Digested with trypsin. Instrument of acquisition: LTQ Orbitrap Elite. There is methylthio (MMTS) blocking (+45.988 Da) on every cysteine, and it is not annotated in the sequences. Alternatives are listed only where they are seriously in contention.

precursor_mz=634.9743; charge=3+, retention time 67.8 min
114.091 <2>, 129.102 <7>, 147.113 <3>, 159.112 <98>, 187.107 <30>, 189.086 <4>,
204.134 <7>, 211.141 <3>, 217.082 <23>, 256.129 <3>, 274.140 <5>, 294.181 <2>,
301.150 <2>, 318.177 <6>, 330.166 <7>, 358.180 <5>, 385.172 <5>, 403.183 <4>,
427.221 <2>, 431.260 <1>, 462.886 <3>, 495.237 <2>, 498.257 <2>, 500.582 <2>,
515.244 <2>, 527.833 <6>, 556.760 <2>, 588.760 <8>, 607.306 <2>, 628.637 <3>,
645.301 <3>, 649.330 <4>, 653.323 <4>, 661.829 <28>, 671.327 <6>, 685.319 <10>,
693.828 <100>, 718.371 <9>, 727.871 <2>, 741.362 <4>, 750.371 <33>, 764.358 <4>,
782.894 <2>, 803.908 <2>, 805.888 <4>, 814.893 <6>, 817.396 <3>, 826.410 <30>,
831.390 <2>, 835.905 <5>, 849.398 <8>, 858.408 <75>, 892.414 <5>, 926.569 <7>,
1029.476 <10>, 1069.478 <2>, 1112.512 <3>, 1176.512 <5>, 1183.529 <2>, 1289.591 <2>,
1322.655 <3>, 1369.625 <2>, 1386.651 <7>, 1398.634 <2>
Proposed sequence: VDSTIPFEFM(ox)MLVNDK selected as M+1
Est. probability: 50%
Alternative assignments: VDSTIPFEFMM(ox)LVNDK selected as M+1 - 20%
Explained peaks, assuming the first: 129.102 (y_1-H2O), 147.113 (y_1), 187.107 (a_2), 274.140 (a_3), 385.172 (b_4-H2O), 403.183 (b_4), 498.257 (b_5-H2O), 628.637 (precursor-H2O+++), 645.301 (y_10++), 661.829 (y_11-CH4SO++), 685.319 (y_11-NH3++), 693.828 (y_11++), 718.371 (y_12-CH4SO++), 741.362 (y_12-H2O++), 750.371 (y_12++), 835.905 (y_14-NH3++), 1183.529 (b_10), 1289.591 (y_10), 1322.655 (y_11-CH4SO), 1369.625 (y_11-NH3), 1386.651 (y_11)